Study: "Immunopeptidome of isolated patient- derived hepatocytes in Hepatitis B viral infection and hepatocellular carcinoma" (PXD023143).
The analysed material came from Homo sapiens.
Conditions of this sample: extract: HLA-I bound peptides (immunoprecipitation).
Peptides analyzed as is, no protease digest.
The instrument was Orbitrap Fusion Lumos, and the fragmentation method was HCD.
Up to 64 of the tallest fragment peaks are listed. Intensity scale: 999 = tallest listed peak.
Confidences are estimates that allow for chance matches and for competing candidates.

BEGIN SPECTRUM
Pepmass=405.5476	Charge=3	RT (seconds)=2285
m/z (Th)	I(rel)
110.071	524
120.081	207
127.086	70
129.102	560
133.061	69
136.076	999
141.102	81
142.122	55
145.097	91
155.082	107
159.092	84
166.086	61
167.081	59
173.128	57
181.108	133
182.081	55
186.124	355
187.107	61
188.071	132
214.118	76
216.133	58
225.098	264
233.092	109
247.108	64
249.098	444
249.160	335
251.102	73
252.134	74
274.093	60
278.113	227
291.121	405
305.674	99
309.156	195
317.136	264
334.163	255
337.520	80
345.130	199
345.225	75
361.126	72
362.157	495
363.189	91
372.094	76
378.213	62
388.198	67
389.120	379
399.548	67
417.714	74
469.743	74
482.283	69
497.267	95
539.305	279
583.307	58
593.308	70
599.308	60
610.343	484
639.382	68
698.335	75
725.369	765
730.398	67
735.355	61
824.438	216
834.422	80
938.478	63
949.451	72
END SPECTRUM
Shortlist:
* LYNVDAGHRAV (confident, 99%)
Molecular formula: C53H83N17O16; Theoretical neutral mass: 1213.6204 Da; Mass error: +0.5 ppm; Explained intensity: 37%; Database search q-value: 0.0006; Species: Homo sapiens; Precursor neutral mass: 1213.621 Da
Explained peaks: 110.071 [Imm-H], 136.076 [Imm-Y], 249.160 [a2], 305.674 [y6 2+], 345.225 [y3], 363.189 [y7 2+], 399.548 [parent-H2O 3+], 469.743 [y9 2+], 482.283 [y4], 539.305 [y5], 610.343 [y6], 725.369 [y7], 824.438 [y8], 938.478 [y9]